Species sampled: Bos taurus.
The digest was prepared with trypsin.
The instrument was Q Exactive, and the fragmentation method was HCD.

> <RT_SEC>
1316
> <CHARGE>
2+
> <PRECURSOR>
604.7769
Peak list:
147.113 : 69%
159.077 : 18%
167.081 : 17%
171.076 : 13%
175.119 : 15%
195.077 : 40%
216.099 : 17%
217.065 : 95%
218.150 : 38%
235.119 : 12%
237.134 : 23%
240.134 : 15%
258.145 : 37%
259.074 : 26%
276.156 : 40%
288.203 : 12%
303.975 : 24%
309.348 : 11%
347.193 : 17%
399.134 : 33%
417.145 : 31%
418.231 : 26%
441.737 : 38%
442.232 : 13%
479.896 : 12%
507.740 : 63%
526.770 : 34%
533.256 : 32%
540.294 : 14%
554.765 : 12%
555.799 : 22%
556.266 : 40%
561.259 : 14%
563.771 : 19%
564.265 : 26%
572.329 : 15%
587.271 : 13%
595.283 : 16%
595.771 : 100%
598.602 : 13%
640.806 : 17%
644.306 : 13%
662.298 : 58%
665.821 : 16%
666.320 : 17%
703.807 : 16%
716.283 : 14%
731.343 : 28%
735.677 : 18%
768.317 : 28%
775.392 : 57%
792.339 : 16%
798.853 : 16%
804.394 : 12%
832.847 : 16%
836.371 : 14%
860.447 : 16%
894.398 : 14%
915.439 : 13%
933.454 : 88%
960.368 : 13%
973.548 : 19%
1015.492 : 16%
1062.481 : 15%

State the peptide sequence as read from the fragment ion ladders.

Neutral precursor mass: 1207.539 Da, from m/z 604.7769 at charge 2+.

y series, C-terminal end first, starting from the mass of water plus a proton (19.018):
y1 147.113: +128.095 = K
y2 218.150: +71.037 = A
y3 347.193: +129.043 = E
y4 418.231: +71.038 = A
y5 533.256: +115.025 = D
y6 662.298: +129.042 = E
y7 775.392: +113.094 = L/I
y9 933.454: +158.062 = possibly A + S, or G + T
Going from the last y ion to the whole peptide (MH+): 275.09 = possibly M(+15.99) + Q

So far the sequence reads (275.09 Da)(158.062 Da)LEDAEAK, with masses in place of the unread parts. L stands for leucine or isoleucine, which have the same mass.

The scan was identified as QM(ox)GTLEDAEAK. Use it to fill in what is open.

Gap 275.09 -> QM(ox) (275.094)
Gap 158.062 -> GT (158.069)
Calculated mass 1207.539 Da; observed 1207.539 Da.

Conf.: 99%
Marked peaks:
ion	m/z
y1	147.113
y2	218.150
b2-NH3	259.074
y3	347.193
b4-NH3	417.145
y4	418.231
y5	533.256
precursor-H2O²⁺	595.771
y6	662.298
y7	775.392
y9-H2O	915.439
y9	933.454
y10-H2O	1062.481